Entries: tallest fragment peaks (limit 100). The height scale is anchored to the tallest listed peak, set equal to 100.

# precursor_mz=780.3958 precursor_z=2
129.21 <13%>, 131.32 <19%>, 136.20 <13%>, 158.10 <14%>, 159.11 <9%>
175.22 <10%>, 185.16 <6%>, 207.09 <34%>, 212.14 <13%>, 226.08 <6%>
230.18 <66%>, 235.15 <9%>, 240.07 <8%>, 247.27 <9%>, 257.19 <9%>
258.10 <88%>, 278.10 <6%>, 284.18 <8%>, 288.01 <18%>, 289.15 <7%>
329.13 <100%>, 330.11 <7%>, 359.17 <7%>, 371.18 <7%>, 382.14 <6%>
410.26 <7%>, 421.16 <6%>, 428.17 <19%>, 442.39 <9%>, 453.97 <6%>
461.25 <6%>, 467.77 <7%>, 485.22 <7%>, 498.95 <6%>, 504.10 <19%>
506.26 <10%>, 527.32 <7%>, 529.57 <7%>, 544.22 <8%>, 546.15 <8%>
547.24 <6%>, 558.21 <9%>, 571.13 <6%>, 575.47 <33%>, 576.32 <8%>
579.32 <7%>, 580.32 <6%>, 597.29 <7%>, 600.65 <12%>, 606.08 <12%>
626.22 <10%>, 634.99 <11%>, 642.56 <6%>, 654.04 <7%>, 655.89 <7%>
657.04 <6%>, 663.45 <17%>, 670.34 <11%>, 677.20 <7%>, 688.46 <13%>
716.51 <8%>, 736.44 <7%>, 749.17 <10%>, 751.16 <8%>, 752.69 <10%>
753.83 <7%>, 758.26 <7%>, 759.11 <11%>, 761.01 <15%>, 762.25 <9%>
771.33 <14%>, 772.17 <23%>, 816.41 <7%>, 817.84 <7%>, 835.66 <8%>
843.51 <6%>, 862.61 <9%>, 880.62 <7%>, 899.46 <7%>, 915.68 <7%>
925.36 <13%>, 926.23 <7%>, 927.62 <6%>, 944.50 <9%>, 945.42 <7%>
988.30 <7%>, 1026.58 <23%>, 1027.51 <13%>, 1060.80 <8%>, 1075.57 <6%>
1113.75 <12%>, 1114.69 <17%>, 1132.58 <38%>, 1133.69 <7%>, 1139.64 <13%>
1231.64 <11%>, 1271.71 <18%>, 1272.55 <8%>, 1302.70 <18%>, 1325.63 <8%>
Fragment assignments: y5 (504.10); y6 +A (575.47); y7 +I (688.46); y8 +Q (816.41); y9 +Q (944.50); y10 +M (1075.57); y11 +G (1132.58); y12 +V (1231.64); y13 +A (1302.70); b2 +(+57.02)-TV (258.10); b3 +A (329.13); b4 +V (428.17); b5 +G (485.22); y1-H2O (129.21); y7-H2O (670.34); b2-H2O (240.07); b4-H2O (410.26); b13-NH3 (1325.63); a2 (230.18); p-H2O^2+ (771.33); y6 13C (576.32); y9 13C (945.42); y11 13C (1133.69)
Call: (+57.02)-TVAVGMQQIANGDAK
P(correct): 85%
Competing matches: something unlisted (15%)
Modifications: carbamidomethylation on the N-terminus
Molecular formula: C64H110N20O23S
Bonds covered: 9 of 14
Residues the ladder does not order: T1-V2, N11-K15

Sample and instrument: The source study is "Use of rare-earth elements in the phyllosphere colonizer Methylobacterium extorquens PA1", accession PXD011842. The biological material was derived from Methylorubrum extorquens PA1. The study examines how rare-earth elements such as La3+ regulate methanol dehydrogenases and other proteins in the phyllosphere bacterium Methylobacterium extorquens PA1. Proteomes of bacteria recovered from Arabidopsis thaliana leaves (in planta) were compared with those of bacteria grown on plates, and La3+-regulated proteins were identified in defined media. Sample conditions: strain: PA1; material: bacterial cells. The peptides come from proteins digested with trypsin. Acquisition: HCD on Orbitrap Fusion. Low-resolution MS/MS; allow 0.5 m/z on fragment masses.